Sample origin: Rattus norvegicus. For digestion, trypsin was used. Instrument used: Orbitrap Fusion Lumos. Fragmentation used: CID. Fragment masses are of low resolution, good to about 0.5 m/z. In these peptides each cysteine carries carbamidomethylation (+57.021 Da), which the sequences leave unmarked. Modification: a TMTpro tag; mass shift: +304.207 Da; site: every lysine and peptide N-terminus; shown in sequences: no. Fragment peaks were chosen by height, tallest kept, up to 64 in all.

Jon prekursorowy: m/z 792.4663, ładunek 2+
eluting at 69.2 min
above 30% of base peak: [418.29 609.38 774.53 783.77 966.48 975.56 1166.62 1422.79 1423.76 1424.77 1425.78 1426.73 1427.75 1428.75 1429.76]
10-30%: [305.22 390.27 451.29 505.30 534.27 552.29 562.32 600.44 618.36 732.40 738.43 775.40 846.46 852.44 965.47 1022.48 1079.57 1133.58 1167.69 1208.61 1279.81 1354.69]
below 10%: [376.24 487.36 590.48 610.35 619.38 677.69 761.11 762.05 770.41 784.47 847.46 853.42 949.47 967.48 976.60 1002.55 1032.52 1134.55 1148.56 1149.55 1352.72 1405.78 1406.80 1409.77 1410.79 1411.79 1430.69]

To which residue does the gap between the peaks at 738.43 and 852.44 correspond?
The residue mass of asparagine (N) is 114.04, which matches the gap of 114.01.

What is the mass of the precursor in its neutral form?
M = (m/z − 1.00728) × 2 = 1582.918 Da.

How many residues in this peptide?
It has 9 residues.

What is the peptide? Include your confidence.
- LSINNEGTK (confidence 0.99)

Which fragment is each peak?
783.77: prec-H2O^2 | 1166.62: y8 | 609.38: y3 | 418.29: b1 | 966.48: y6 | 975.56: b6 | 451.29: y1 | 1133.58: b8 | 534.27: y2-H2O | 505.30: b2 | 852.44: y5 | 732.40: b4 | 618.36: b3 | 738.43: y4 | 1079.57: y7 | 390.27: a1 | 846.46: b5 | 600.44: b3-H2O | 552.29: y2 | 1167.69: y8 M+1 | 967.48: y6 M+1 | 1032.52: b7 | 619.38: b3 M+1 | 487.36: b2-H2O | 976.60: b6 M+1 | 1134.55: b8 M+1 | 847.46: b5 M+1 | 590.48: a3 | 853.42: y5 M+1 | 1148.56: y8-H2O | 949.47: y6-NH3 | 610.35: y3 M+1